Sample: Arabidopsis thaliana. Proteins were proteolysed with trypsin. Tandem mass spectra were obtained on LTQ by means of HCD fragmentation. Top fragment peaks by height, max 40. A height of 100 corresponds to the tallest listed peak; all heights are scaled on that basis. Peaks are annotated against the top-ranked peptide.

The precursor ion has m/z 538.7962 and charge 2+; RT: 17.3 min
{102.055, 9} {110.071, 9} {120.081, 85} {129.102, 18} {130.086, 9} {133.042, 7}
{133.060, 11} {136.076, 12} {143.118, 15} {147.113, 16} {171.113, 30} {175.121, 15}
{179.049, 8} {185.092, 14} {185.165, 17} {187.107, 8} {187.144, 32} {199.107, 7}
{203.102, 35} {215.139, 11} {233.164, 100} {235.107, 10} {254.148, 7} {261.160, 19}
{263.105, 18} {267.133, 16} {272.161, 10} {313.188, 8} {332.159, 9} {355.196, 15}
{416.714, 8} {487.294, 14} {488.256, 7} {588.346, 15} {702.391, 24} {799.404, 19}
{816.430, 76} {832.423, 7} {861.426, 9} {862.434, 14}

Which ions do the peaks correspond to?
[(175.121, "y1"), (487.294, "y4"), (588.346, "y5"), (702.391, "y6"), (816.430, "y7"), (261.160, "b2"), (799.404, "y7-NH3"), (233.164, "a2"), (313.188, "AQI internal"), (120.081, "immonium F")]

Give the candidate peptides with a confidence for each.
FINNTAQIR
Confidence: 99%

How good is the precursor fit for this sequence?
Expected m/z 538.7960; deviation +0.4 ppm.

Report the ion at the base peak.
Peak at m/z 233.164, assigned a2: the first 2 residues (FI), charge 1+, minus CO.